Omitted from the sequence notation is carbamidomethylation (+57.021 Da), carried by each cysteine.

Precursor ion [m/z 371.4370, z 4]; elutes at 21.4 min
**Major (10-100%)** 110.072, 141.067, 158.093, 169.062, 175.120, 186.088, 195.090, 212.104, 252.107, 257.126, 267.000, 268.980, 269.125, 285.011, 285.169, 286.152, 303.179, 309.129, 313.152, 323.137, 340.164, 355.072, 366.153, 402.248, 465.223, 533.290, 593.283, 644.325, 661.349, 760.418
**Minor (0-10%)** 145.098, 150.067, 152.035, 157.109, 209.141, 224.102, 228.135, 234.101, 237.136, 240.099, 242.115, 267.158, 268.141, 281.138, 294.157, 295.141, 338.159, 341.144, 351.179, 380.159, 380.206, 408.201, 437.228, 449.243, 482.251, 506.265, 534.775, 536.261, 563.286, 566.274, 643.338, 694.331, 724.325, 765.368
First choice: ANATGGGGHVQMVQR
Match probability: 0.99
Lower-ranked matches: none in contention
Elemental formula: C59H99N23O20S; Precursor error: +2.1 ppm; Intensity explained: 53%; Species: Homo sapiens; Residues whose order the peaks leave open: A1-N2
Fragment annotation: imm H (110.07); y1-H2O+ (157.11); a2+ (158.09); b2-NH3+ (169.06); y1+ (175.12); b2+ (186.09); int GH (195.09); int HV-CO (209.14); int VQ (228.14); int HV (237.14); b3-NH3+ (240.10); b3+ (257.13); y2-H2O+ (285.17); y2-NH3+ (286.15); int GHV (294.16); y2+ (303.18); b4-H2O+ (340.16); b4-NH3+ (341.14); int GGHV (351.18); y3+ (402.25); y7++ (449.24); y9++ (506.27); y4+ (533.29); y10++ (534.78); y11++ (563.29); y5-NH3+ (644.33); y5+ (661.35); y6+ (760.42)

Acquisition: Species: Homo sapiens. Digestion enzyme: trypsin. Method used for fragmentation: HCD.